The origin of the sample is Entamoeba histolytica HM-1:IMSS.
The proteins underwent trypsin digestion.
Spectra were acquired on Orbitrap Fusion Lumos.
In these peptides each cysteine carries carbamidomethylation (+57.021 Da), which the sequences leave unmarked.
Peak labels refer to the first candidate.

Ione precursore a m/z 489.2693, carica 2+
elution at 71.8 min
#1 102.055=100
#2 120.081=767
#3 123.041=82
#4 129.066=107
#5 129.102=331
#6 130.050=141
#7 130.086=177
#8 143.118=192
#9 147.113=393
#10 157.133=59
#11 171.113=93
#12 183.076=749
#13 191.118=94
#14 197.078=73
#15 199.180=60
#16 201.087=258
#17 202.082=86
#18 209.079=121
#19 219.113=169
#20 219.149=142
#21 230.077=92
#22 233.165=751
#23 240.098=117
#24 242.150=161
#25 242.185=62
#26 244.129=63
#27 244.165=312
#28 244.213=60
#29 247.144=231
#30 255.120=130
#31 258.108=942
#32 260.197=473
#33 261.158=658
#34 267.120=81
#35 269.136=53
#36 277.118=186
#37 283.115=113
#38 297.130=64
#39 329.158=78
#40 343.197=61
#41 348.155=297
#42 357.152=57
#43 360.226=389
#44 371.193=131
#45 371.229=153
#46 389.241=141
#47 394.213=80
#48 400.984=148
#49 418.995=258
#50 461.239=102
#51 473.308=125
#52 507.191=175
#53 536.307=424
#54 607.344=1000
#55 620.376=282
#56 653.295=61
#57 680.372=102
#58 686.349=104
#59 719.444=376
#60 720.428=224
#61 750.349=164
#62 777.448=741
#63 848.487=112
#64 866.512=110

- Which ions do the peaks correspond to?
  y(1) +K (147.113) | y(2) +L (260.197) | y(3) +E (389.241) | y(4) +F (536.307) | y(5) +A (607.344) | y(6) +L (720.428) | y(7) +G (777.448) | y(8) +A (848.487) | b(1) +[Acetyl]-S (130.050) | b(2) +A (201.087) | b(3) +G (258.108) | b(4) +L (371.193) | y(1)-H2O (129.102) | y(1)-NH3 (130.086) | y(2)-H2O (242.185) | y(3)-H2O (371.229) | b(2)-H2O (183.076) | b(3)-H2O (240.098) | a(1) (102.055) | a(4) (343.197) | int. AG (129.066) | int. GL-CO (143.118) | int. GL (171.113) | int. AF-CO (191.118) | int. AF (219.113) | int. AGL (242.150) | int. FE (277.118) | int. AFE (348.155) | int. LAFE (461.239) | F immonium (120.081)

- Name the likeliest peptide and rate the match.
  [Acetyl]-SAGLAFELK (confidence 0.99)